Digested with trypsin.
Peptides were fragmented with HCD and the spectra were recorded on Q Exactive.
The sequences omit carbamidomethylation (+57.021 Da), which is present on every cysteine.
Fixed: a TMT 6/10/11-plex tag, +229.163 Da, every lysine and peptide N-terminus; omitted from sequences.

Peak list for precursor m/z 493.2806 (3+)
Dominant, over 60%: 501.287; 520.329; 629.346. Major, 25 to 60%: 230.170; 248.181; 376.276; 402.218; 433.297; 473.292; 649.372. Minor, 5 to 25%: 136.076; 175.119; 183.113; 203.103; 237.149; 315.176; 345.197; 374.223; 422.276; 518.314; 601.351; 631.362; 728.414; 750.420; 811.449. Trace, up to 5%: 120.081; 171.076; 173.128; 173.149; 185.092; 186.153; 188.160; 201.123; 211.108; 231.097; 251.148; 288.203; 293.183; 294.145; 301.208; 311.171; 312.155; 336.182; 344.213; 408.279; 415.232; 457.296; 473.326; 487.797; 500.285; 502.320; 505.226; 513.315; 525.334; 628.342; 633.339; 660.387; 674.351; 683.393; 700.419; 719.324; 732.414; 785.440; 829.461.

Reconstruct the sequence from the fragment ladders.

The 3+ precursor ion, m/z 493.2806, has neutral mass 1476.820 Da.

y fragments, read from the C-terminus, starting with one water and one proton (19.018):
y1 376.276: +357.258 = K(+229.16)
y2 433.297: +57.021 = G
y3 520.329: +87.032 = S
y4 649.372: +129.043 = E
y5 750.420: +101.048 = T
Gap between the last y ion and the whole peptide (MH+): 727.41 = a stretch of undetermined residues

We read the b series from the N-terminus, starting from a proton (1.007):
b1 345.197: +344.190 = D with the terminal +229.16
b2 402.218: +57.021 = G
b3 501.287: +99.069 = V
b4 629.346: +128.059 = Q
b5 728.414: +99.068 = V
b6 829.461: +101.047 = T

The spectrum is assigned to DGVQVTESGK, calculated mass 1476.819 Da.

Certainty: 99%
Fragment matches:
internal VT-CO: 173.128
internal VT-H2O: 183.113
internal VT: 201.123
internal TE-CO: 203.103
cleaved tag: 230.170
internal TE: 231.097
b(1): 345.197
a(2): 374.223
y(1): 376.276
b(2): 402.218
y(2): 433.297
a(3): 473.292
b(3): 501.287
y(3)-H2O: 502.320
y(3): 520.329
a(4): 601.351
b(4): 629.346
y(4)-H2O: 631.362
y(4): 649.372
a(5): 700.419
b(5): 728.414
y(5)-H2O: 732.414
y(5): 750.420
b(6)-H2O: 811.449
b(6): 829.461